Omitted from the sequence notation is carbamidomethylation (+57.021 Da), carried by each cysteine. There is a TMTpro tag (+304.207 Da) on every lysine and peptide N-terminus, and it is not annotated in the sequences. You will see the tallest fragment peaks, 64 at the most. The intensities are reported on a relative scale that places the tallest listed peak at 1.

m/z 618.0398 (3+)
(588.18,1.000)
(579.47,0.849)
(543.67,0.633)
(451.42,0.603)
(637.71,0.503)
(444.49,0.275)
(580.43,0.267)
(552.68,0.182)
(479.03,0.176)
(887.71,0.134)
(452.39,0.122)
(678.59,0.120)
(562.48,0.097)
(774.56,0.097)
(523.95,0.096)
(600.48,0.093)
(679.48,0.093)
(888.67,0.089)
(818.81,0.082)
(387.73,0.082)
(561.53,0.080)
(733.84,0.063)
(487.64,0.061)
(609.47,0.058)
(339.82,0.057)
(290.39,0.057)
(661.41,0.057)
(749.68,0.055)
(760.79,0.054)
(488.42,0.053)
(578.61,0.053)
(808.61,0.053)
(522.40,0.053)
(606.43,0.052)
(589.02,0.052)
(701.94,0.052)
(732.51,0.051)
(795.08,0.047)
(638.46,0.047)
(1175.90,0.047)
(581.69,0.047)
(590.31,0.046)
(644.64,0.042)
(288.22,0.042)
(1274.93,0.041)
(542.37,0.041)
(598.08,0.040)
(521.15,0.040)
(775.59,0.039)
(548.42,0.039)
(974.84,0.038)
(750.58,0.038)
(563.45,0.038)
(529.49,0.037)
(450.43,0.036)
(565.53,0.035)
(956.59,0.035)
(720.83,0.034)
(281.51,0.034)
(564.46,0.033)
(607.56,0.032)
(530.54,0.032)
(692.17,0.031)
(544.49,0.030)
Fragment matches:
451.42,y1
579.47,y2
290.39,y2++
678.59,y3
339.82,y3++
749.68,y4
774.56,b5
387.73,b5++
887.71,b6
444.49,b6++
552.68,b8++
588.18,b9++
637.71,b10++
561.53,y2-H2O
562.48,y2-NH3
732.51,y4-NH3
479.03,b7-H2O++
543.67,b8-H2O++
452.39,y1 isotope
563.45,y2-NH3 isotope
580.43,y2 isotope
775.59,b5 isotope
888.67,b6 isotope
Peptide candidates:
* LGADLLSEAVQK (0.99)
Chemical formula: C70[13C]14H144N16[15N]4O25; Intensity explained: 74%; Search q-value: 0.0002; From protein: Probable ATP-dependent RNA helicase DDX59 (DDX59, Q5T1V6); Position in protein: 455-466; Organism: Homo sapiens; Measured neutral mass: 1851.098 Da; Residues the ladder does not order: L1-L5, S7-E8

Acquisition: The sample was prepared from Homo sapiens. Sample details: strain: HEK293T; material: cell lysate, soluble fraction after heating; treatment: thermal gradient 42-62 °C (PISA). Enzymatic digestion was performed using trypsin. The mass spectrometer used was Orbitrap Eclipse, with CID as the fragmentation method. The fragment scans are low resolution (about ±0.5 m/z).